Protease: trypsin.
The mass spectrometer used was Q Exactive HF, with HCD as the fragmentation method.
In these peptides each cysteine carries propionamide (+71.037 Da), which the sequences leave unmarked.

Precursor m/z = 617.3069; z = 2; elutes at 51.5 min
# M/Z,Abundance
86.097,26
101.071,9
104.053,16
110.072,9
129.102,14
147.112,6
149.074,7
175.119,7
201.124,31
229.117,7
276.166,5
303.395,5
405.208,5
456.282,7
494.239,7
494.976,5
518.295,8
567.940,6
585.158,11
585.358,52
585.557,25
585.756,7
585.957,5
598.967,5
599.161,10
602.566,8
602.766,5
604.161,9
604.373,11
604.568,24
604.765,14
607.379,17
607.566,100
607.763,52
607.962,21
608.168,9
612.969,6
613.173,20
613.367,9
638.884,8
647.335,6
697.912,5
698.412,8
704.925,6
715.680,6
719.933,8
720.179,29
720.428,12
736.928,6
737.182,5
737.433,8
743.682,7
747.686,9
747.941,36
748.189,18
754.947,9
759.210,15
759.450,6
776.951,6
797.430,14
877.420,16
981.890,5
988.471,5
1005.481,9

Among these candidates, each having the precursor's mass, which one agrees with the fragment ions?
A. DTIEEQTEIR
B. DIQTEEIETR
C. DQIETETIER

B; DIQTEEIETR.

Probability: 0.99
Labelled peaks: 201.124 a2; 86.097 L/I immonium; 877.420 y7; 1005.481 y8; 101.071 Q immonium; 518.295 y4; 494.239 y8-H2O++; 229.117 b2; 175.119 y1; 647.335 y5; 276.166 y2; 405.208 y3